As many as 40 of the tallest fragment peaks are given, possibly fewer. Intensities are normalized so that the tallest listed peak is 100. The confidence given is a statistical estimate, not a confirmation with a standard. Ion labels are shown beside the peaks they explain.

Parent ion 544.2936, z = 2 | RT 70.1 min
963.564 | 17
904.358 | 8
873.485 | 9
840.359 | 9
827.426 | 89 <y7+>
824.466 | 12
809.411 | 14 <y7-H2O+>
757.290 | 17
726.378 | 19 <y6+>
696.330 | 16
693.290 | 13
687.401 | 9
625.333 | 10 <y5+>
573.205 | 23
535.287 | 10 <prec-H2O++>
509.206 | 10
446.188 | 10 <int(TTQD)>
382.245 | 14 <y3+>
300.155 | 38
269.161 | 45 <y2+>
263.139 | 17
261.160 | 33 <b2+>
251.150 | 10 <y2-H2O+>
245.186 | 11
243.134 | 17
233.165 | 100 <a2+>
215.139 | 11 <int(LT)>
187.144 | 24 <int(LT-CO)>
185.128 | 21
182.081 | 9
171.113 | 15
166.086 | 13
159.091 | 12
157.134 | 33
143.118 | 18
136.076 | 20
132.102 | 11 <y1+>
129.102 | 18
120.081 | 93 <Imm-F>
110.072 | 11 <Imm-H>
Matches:
#1 FLTTQDIHL | 99%
Intensity explained: 57% | Taxon: Homo sapiens | Stretches of unproven order: F1-L2, Q5-D6

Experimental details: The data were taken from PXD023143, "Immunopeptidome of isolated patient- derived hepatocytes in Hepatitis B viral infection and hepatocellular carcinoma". The sample was obtained from Homo sapiens. Sample conditions: extract: HLA-I bound peptides (immunoprecipitation). No protease step here; the peptides were measured undigested. Fragmentation by HCD; spectra measured on Orbitrap Fusion Lumos.